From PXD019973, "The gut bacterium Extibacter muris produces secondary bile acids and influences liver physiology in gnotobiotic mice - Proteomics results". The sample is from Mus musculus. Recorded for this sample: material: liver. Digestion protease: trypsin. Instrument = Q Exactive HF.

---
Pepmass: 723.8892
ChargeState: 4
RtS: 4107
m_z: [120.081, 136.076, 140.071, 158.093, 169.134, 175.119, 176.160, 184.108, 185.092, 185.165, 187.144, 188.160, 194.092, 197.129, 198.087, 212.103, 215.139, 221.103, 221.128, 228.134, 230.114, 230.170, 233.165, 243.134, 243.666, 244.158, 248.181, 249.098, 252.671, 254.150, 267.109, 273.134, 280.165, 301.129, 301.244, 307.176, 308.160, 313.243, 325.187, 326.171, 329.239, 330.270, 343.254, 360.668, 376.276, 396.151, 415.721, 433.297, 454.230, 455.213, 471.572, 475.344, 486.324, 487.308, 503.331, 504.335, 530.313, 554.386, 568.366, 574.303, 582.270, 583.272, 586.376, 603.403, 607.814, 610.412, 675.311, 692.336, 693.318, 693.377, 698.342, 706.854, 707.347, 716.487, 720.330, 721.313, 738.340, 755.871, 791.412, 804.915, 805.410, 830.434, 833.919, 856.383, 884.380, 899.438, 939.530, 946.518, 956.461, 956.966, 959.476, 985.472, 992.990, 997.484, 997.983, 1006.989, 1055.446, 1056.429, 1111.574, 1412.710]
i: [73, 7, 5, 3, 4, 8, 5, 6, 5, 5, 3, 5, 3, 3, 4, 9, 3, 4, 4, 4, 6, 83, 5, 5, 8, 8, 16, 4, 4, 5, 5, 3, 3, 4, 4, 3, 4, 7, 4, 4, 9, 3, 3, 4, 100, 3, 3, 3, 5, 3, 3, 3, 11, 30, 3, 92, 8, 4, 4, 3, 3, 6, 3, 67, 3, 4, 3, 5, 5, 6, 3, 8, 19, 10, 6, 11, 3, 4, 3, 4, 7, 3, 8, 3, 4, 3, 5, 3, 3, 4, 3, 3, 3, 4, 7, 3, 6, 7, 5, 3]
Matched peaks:
- y1 +K[TMT6plex], 376.276
- y2 +Q, 504.335
- y2(2+), 252.671
- y3 +V, 603.403
- y4 +I, 716.487
- b2 +QT, 230.114
- b6, 738.340
- y2-H2O, 486.324
- y2-NH3, 487.308
- y2-NH3(2+), 244.158
- y3-NH3, 586.376
- b2-H2O, 212.103
- b3-H2O, 325.187
- b3-NH3, 326.171
- b4-H2O, 454.230
- b4-NH3, 455.213
- b5-H2O, 583.272
- b6-H2O, 720.330
- b6-NH3, 721.313
- b6-H2O(2+), 360.668
- b7-NH3, 884.380
- b9-H2O, 1055.446
- b9-NH3, 1056.429
- b10-H2O, 1412.710
- b10-H2O(2+), 706.854
- b10-NH3(2+), 707.347
- b11-NH3(2+), 755.871
- b12-H2O(2+), 804.915
- b12-NH3(2+), 805.410
- b13-NH3(2+), 833.919
- b14-NH3(2+), 899.438
- b16-NH3(2+), 956.461
- b17-NH3(2+), 1006.989
- internal PV-CO, 169.134
- internal TL-CO, 187.144
- internal PV, 197.129
- internal TL, 215.139
- internal VQ, 228.134
- internal LE, 243.134
- internal EH-H2O, 249.098
- internal PVG, 254.150
- internal EH, 267.109
- internal HY-CO, 273.134
- internal HY, 301.129
- internal EEH, 396.151
- internal GDK[TMT6plex], 530.313
- internal K[TMT6plex]PV, 554.386
- internal YGDK[TMT6plex], 693.377
- imm F, 120.081
- imm Y, 136.076
- tag ion, 230.170
- b16-NH3(2+) isotope, 956.966
Sequences that fit:
#1 QTLEEHYGDK[TMT6plex]PVGMGGTFIVQK[TMT6plex] [fairly high]
Chemical formula: C124[13C]8H208N30[15N]2O38S
Monoisotopic mass: 2891.5257 Da
Precursor error: +0.7 ppm
Bond coverage: 6 of 21
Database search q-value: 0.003
Measured neutral mass: 2891.528 Da